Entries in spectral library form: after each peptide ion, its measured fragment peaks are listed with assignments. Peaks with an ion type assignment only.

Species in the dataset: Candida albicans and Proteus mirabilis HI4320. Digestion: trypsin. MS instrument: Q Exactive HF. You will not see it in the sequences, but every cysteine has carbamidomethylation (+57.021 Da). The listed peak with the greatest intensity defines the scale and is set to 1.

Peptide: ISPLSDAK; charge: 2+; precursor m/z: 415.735
- (129.102) 0.88 y(1)-H2O
- (130.087) 0.33 y(1)-NH3
- (147.113) 0.49 y(1)
- (173.129) 0.62 a(2)
- (200.139) 0.21 y(2)-H2O
- (201.124) 0.35 b(2)
- (218.150) 1.00 y(2)
- (298.177) 0.15 b(3)
- (316.151) 0.13 y(3)-NH3
- (333.178) 0.18 y(3)
- (413.203) 0.51 int(PLSD)
- (420.208) 0.76 y(4)
- (533.294) 0.53 y(5)
- (630.345) 0.56 y(6)
- (717.379) 0.19 y(7)
Match confidence: firm

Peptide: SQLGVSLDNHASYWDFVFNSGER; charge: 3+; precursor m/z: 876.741
- (120.081) 0.44 imm(F)
- (136.076) 0.30 imm(Y)
- (159.092) 0.10 imm(W)
- (173.129) 0.09 int(SL-CO)
- (175.119) 0.55 y(1)
- (199.072) 0.11 b(2)-NH3
- (201.124) 0.08 int(SL)
- (209.103) 0.08 int(HA)
- (216.098) 1.00 b(2)
- (244.129) 0.08 int(GVS)
- (329.183) 0.12 b(3)
- (448.215) 0.11 y(4)
- (562.257) 0.16 y(5)
- (709.328) 0.37 y(6)
- (808.401) 0.19 y(7)
- (955.461) 0.28 y(8)
- (1070.502) 0.16 y(9)
- (1256.565) 0.09 y(10)
- (1419.633) 0.08 y(11)
- (1506.662) 0.13 y(12)
- (1507.658) 0.18 y(12)+i
- (1577.685) 0.13 y(13)
Match confidence: firm

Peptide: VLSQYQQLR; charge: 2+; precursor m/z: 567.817
- (136.076) 0.40 imm(Y)
- (158.093) 0.10 y(1)-NH3
- (175.119) 0.58 y(1)
- (183.113) 0.24 int(LS-H2O)
- (185.165) 0.84 a(2)
- (201.123) 0.35 int(LS)
- (213.160) 0.28 b(2)
- (216.098) 0.33 int(SQ)
- (288.203) 0.14 y(2)
- (292.130) 0.11 int(QY)
- (416.263) 0.18 y(3)
- (420.185) 0.10 int(QYQ)
- (544.320) 0.33 y(4)
- (707.384) 0.58 y(5)
- (922.474) 1.00 y(7)
Match confidence: firm

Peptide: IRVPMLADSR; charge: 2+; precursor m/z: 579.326
- (158.092) 0.08 y(1)-NH3
- (159.076) 0.20 int(AD-CO)
- (175.120) 0.26 y(1)
- (187.072) 0.19 int(AD)
- (197.129) 0.05 int(VP)
- (245.125) 0.10 y(2)-NH3
- (253.166) 0.37 b(2)-NH3
- (262.151) 1.00 y(2)
- (270.193) 0.12 b(2)
- (597.351) 0.06 b(5)
- (789.391) 0.20 y(7)
- (888.462) 0.11 y(8)
- (896.500) 0.35 b(8)
Match confidence: firm